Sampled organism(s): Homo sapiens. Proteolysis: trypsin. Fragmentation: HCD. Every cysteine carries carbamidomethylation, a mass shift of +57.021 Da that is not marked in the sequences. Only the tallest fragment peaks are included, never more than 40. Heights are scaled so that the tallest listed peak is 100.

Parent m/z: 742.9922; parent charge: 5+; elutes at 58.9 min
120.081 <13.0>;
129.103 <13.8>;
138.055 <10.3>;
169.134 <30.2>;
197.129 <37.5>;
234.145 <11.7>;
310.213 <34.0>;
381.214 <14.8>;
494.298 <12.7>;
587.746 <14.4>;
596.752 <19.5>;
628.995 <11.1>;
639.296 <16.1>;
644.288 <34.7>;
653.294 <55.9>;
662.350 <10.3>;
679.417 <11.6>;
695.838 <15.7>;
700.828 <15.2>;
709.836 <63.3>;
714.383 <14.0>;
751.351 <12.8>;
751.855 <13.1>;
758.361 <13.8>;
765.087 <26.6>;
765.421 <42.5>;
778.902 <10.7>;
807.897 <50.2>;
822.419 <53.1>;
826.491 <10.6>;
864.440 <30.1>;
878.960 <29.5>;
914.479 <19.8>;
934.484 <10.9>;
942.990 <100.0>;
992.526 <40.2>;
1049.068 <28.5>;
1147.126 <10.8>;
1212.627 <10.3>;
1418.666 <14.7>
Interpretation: AM[Oxidation]ESHKDEFTIIPVLVGALSESKEQEFGKLFSK (very likely)
Formula: C167H264N40O53S; Backbone bonds with an ion: 18 of 32; Protein: Protein MEMO1 (MEMO1, Q9Y316); Species: Homo sapiens; Residues the ladder does not order: A1-T10, S22-K23, E24-E26, G28-K29, S32-K33
Peak annotations: 942.990 -> y17++, 709.836 -> b12++, 653.294 -> b11++, 822.419 -> y14++, 807.897 -> b14++, 765.421 -> y21+++ M+1, 992.526 -> y18++, 197.129 -> internal PV, 644.288 -> b11-H2O++, 310.213 -> internal IPV, 169.134 -> internal PV-CO, 864.440 -> b15++, 878.960 -> y15++, 1049.068 -> y19++, 765.087 -> y21+++, 914.479 -> y16++, 596.752 -> b10++, 700.828 -> b12-H2O++, 381.214 -> y3, 1418.666 -> b12, 587.746 -> b10-H2O++, 714.383 -> y12++, 129.103 -> y1-H2O, 758.361 -> b13++, 120.081 -> F immonium, 494.298 -> y4, 234.145 -> y2, 679.417 -> y6, 628.995 -> y17+++, 934.484 -> y17-NH3++, 1147.126 -> y21++, 778.902 -> y13++, 826.491 -> y7, 662.350 -> y11-NH3++, 1212.627 -> y10